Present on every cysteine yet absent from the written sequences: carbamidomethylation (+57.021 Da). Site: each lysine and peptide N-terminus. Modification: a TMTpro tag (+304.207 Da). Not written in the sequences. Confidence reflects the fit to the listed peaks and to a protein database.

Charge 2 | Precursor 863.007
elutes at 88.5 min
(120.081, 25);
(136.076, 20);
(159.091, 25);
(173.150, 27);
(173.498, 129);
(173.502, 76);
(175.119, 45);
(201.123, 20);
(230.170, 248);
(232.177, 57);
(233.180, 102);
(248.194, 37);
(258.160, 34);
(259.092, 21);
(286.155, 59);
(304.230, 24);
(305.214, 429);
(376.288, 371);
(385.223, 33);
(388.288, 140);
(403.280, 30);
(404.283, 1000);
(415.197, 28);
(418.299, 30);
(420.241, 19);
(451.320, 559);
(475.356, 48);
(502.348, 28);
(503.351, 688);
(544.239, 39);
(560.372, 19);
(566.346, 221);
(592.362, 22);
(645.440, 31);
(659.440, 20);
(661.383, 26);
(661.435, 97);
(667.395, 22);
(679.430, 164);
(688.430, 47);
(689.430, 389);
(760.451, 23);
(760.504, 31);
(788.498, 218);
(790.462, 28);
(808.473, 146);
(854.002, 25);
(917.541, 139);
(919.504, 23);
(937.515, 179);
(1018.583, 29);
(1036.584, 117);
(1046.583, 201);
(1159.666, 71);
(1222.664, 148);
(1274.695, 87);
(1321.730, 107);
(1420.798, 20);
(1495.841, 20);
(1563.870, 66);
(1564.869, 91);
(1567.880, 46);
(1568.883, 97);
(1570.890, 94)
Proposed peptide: VVWVEELDK (weak, 50%); else VVWVEEIDK (weak, 50%)
Leucine and isoleucine cannot be told apart here.
Interpreted peaks, taking the likeliest candidate:
- imm. W, 159.09
- internal VW-CO, 258.16
- internal EE, 259.09
- internal VW, 286.16
- cleaved tag, 305.21
- a1, 376.29
- internal VWV, 385.22
- b1, 404.28
- internal WVE, 415.20
- y1, 451.32
- a2, 475.36
- b2, 503.35
- internal WVEE, 544.24
- y2, 566.35
- a3, 661.44
- y3, 679.43
- b3, 689.43
- a4, 760.50
- b4, 788.50
- y4-H2O, 790.46
- y4, 808.47
- prec-H2O++, 854.00
- b5, 917.54
- y5-H2O, 919.50
- y5, 937.52
- a6, 1018.58
- y6, 1036.58
- b6, 1046.58
- b7, 1159.67
- y7, 1222.66
- b8, 1274.70
- y8, 1321.73

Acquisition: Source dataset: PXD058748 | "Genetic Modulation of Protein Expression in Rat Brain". The specimen is from Rattus norvegicus. Sample details: material: whole brain. Proteolysis: trypsin. Acquisition: HCD on Orbitrap Fusion.